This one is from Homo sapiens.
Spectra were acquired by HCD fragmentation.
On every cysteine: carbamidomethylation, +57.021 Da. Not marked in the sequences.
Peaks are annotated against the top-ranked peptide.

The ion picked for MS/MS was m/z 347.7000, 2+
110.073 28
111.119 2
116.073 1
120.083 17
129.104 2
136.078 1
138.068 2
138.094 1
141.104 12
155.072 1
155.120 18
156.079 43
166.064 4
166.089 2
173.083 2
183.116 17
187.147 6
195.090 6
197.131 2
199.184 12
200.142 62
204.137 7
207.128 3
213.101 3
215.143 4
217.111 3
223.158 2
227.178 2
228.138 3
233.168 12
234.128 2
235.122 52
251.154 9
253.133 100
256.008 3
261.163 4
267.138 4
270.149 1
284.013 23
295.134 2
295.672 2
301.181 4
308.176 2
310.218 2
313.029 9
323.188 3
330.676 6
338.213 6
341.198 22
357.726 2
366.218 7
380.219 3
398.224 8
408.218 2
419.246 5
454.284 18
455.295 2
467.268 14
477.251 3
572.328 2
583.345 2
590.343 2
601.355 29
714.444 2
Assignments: 156.079: y1 +H, 253.133: y2 +P, 366.218: y3 +L, 467.268: y4 +T, 228.138: b2 +NI, 138.068: y1-H2O, 235.122: y2-H2O, 200.142: a2, 187.147: int(IT-CO), 197.131: int(IT-H2O), 215.143: int(IT), 110.073: immonium H
Interpretation: NITLPH 90%
Formula: C31H51N9O9
Monoisotopic mass: 693.3810 Da
Error: +6.4 ppm